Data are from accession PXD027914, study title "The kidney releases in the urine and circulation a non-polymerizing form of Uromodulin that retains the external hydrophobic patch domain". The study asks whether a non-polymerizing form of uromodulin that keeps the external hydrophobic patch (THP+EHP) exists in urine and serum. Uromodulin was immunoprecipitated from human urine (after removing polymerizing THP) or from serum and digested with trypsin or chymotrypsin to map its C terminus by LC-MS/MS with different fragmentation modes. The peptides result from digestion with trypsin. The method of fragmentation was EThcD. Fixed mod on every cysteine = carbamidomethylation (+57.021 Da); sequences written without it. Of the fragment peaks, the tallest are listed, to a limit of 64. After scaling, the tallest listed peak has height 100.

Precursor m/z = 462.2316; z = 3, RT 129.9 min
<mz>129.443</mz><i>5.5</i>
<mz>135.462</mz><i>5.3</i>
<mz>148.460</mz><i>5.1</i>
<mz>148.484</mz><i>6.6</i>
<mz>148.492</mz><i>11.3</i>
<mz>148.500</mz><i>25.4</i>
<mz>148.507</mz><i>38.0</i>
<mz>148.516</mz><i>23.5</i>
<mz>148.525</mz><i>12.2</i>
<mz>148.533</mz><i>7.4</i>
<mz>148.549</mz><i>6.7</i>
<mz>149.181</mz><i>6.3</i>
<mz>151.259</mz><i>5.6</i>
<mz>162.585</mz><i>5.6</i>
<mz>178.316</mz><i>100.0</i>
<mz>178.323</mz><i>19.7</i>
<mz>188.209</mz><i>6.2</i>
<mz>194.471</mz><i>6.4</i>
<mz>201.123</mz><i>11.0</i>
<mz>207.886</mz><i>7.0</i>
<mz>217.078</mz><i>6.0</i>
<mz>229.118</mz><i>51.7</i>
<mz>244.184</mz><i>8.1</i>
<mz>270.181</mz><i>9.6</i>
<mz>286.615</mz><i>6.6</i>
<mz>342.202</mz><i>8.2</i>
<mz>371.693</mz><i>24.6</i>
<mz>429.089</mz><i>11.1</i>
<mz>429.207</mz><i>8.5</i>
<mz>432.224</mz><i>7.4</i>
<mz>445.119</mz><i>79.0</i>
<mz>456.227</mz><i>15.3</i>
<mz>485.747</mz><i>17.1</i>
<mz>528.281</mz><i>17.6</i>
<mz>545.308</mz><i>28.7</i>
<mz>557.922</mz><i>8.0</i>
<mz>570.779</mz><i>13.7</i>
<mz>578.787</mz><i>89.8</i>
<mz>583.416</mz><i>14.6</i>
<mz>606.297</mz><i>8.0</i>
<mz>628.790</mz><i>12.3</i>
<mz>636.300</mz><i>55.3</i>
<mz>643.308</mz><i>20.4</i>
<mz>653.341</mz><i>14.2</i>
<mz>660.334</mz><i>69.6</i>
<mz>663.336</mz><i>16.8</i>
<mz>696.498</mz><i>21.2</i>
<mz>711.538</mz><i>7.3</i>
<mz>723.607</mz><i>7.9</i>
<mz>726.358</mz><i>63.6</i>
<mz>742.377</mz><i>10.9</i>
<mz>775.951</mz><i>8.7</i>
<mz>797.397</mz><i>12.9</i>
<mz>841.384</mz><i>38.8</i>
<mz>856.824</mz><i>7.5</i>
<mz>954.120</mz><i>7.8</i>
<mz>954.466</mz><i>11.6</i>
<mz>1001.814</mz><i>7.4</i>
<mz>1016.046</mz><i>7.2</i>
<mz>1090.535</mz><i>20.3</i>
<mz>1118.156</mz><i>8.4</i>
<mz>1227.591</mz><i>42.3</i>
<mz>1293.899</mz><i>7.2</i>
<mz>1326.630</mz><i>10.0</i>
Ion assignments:
  742.38 y5
  371.69 y5²⁺
  429.21 y6²⁺
  485.75 y7²⁺
  578.79 y8²⁺
  636.30 y9²⁺
  726.36 z5
  841.38 z6
  954.47 z7
  570.78 z8²⁺
  229.12 b2
  528.28 b4
  643.31 b5
  432.22 c3
  545.31 c4
  660.33 c5
  1090.54 c8
  1227.59 c9
  201.12 a2
  456.23 p-H2O³⁺
Putative peptide: IDWLDFPWHR
Estimated confidence: more likely than not, 75%
Close rivals: IDWIDFPWHR (less likely, 25%)
Leucine and isoleucine cannot be told apart here.
Precursor neutral mass: 1383.673 Da